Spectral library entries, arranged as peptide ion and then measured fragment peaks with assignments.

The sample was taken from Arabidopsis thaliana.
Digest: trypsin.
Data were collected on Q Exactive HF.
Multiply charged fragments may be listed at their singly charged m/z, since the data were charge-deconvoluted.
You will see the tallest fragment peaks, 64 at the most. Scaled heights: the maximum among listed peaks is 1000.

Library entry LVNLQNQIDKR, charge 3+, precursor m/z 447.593
mz=101.071 height=99 id=imm Q
mz=102.056 height=36
mz=110.072 height=89
mz=120.081 height=432
mz=129.102 height=185
mz=130.086 height=69
mz=136.076 height=165
mz=147.113 height=134
mz=149.023 height=104
mz=157.133 height=79
mz=173.092 height=74
mz=175.119 height=186 id=y1
mz=183.113 height=72
mz=185.129 height=72
mz=185.165 height=1000 id=a2
mz=186.087 height=36
mz=197.129 height=67
mz=200.139 height=385 id=int(NL-CO)
mz=201.087 height=513
mz=201.123 height=117
mz=209.139 height=49
mz=213.160 height=244 id=b2
mz=214.118 height=106 id=int(VN)
mz=215.139 height=87
mz=219.149 height=134
mz=225.123 height=39
mz=228.134 height=114 id=int(NL)
mz=237.135 height=43
mz=242.150 height=47 id=int(LQ)
mz=243.109 height=44 id=int(QN)
mz=303.133 height=42
mz=303.214 height=505 id=y2
mz=310.177 height=50 id=b3-NH3
mz=327.203 height=92 id=b3
mz=348.155 height=322
mz=356.193 height=79 id=int(NLQ)
mz=359.028 height=74
mz=361.026 height=172
mz=412.238 height=52
mz=418.239 height=122 id=y3
mz=442.241 height=94 id=y7-H2O^2
mz=524.309 height=42
mz=531.326 height=91 id=y4
mz=570.292 height=44
mz=581.262 height=38
mz=605.273 height=38
mz=605.838 height=41
mz=658.428 height=51
mz=659.383 height=84 id=y5
mz=709.368 height=66
mz=756.400 height=68 id=y6-NH3
mz=766.462 height=126
mz=773.427 height=371 id=y6
mz=884.459 height=338 id=y7-NH3
mz=895.490 height=202
mz=901.485 height=420 id=y7
mz=1007.528 height=48
mz=1014.569 height=341 id=y8
mz=1024.552 height=260
mz=1094.568 height=49
mz=1098.520 height=77
mz=1111.585 height=224 id=y9-NH3
mz=1128.611 height=987 id=y9
mz=1227.703 height=295
Confidence: 0.99

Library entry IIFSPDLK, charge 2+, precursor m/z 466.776
mz=69.071 height=19
mz=70.066 height=76 id=imm P
mz=72.081 height=87
mz=74.061 height=22
mz=83.698 height=18
mz=84.045 height=26
mz=84.081 height=68 id=imm K-NH3
mz=86.097 height=1000 id=imm L/I
mz=110.071 height=49
mz=120.081 height=127 id=imm F
mz=129.102 height=106 id=y1-H2O
mz=130.086 height=59 id=y1-NH3
mz=136.076 height=51
mz=143.118 height=447
mz=147.113 height=104 id=y1
mz=157.061 height=21
mz=157.133 height=76
mz=159.091 height=32
mz=159.112 height=40
mz=166.061 height=47
mz=170.060 height=24
mz=171.113 height=83
mz=173.128 height=20
mz=175.071 height=22
mz=175.118 height=27
mz=185.128 height=20
mz=185.165 height=33
mz=187.107 height=22
mz=197.128 height=28
mz=199.180 height=486 id=a2
mz=201.123 height=40
mz=203.066 height=54
mz=213.087 height=34 id=int(PD)
mz=213.159 height=18
mz=215.138 height=28
mz=216.098 height=28
mz=227.175 height=119 id=b2
mz=234.145 height=44
mz=235.108 height=16 id=int(FS)
mz=242.187 height=15 id=y2-H2O
mz=260.196 height=109 id=y2
mz=279.145 height=30
mz=283.144 height=33
mz=316.150 height=37
mz=326.171 height=26 id=int(PDL)
mz=381.212 height=25
mz=421.186 height=22
mz=472.276 height=136 id=y4
mz=544.277 height=30
mz=559.309 height=55 id=y5
mz=560.273 height=17
mz=620.349 height=18
mz=621.354 height=30
mz=681.339 height=16
mz=688.370 height=27 id=y6-H2O
mz=706.377 height=293 id=y6
mz=748.426 height=21
mz=784.420 height=14
mz=819.462 height=47 id=y7
mz=841.370 height=21
mz=912.404 height=72
mz=1025.486 height=62
mz=1184.641 height=31
mz=1227.541 height=63
Confidence: 0.99